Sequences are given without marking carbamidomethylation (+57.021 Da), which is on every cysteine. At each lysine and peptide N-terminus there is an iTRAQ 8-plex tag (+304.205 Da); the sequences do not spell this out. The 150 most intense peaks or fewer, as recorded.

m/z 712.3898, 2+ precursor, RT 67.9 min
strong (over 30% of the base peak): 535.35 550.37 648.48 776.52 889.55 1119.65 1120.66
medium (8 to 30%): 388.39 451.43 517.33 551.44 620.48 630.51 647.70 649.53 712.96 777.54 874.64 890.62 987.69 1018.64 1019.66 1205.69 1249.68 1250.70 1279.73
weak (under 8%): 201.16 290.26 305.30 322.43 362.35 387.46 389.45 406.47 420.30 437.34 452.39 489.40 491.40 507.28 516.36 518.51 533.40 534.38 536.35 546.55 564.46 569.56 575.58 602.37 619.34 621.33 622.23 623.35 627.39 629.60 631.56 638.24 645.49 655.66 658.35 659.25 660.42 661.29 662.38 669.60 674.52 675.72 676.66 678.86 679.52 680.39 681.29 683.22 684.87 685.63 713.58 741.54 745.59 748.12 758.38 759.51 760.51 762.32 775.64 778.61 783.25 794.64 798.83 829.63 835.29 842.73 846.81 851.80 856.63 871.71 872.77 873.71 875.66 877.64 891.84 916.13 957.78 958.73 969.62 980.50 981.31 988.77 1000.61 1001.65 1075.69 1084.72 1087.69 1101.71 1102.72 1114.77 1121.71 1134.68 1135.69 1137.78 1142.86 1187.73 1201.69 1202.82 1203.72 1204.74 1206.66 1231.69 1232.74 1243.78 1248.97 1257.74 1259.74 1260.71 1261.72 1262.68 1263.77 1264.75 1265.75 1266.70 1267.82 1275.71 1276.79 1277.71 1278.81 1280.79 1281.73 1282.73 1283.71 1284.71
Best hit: TELPELFDR, secure
Elemental formula: C57[13C]7H102N15[15N]O20
Cleavages seen: 8 of 8
Protein: Tyrosine--tRNA ligase, mitochondrial (Yars2, Q5I0L3)
Neutral mass: 1422.765 Da
Ion assignments: 290.26 is y2; 437.34 is y3; 550.37 is y4; 679.52 is y5; 776.52 is y6; 889.55 is y7; 1018.64 is y8; 535.35 is b2; 648.48 is b3; 745.59 is b4; 874.64 is b5; 987.69 is b6; 1134.68 is b7; 1249.68 is b8; 420.30 is y3-17; 533.40 is y4-17; 1000.61 is y8-18; 517.33 is b2-18; 630.51 is b3-18; 856.63 is b5-18; 969.62 is b6-18; 1231.69 is b8-18; 620.48 is a3; 518.51 is b2-18 13C; 536.35 is b2 13C; 551.44 is y4 13C; 631.56 is b3-18 13C; 649.53 is b3 13C; 680.39 is y5 13C; 777.54 is y6 13C; 875.66 is b5 13C; 890.62 is y7 13C; 988.77 is b6 13C; 1019.66 is y8 13C; 1135.69 is b7 13C; 1232.74 is b8-18 13C; 1250.70 is b8 13C

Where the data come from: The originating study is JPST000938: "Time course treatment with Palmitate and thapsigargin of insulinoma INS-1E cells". Organism: Rattus rattus. Rat INS-1E insulinoma cells were treated with palmitate or thapsigargin over a time course (0, 4, 16, 24 h) in biological duplicate, each set labelled with iTRAQ 8-plex. The study maps the beta-cell proteome response to lipotoxicity and ER stress. Recorded for this sample: material: INS-1E insulinoma cells; strain: INS-1E. Digestion of the proteins employed trypsin. Peptides were fragmented with CID and the spectra were recorded on LTQ Orbitrap Velos. Fragment tolerance: 0.5 m/z.